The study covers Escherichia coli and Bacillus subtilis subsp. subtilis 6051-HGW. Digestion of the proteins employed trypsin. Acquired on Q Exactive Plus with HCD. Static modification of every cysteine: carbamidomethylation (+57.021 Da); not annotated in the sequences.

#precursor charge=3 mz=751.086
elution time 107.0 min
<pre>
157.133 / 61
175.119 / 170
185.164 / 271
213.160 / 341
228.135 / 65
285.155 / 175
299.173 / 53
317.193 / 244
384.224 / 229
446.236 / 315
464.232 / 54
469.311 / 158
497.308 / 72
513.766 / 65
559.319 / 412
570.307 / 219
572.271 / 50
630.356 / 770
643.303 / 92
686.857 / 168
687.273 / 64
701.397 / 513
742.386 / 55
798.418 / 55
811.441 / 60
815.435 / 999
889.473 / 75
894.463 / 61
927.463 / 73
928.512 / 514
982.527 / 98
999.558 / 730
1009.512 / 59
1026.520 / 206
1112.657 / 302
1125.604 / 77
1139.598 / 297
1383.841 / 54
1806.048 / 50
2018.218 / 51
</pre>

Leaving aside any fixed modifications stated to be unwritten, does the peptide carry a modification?
No, none.

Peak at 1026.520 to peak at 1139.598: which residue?
The distance between the peaks is 113.078, which fits the residue mass of leucine or isoleucine (L/I), 113.084.

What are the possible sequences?
VINGIADQTNLLALNAAIEAAR (confidence 0.99)

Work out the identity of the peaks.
{"175.119": "y1", "185.164": "a2", "213.160": "b2", "228.135": "IN internal", "285.155": "ING internal", "299.173": "ALN internal", "317.193": "y3", "384.224": "b4", "446.236": "y4", "469.311": "a5", "497.308": "b5", "559.319": "y5", "630.356": "y6", "701.397": "y7", "798.418": "y8-NH3", "815.435": "y8", "894.463": "b9-H2O", "928.512": "y9", "982.527": "y10-NH3", "999.558": "y10", "1026.520": "b10", "1139.598": "b11"}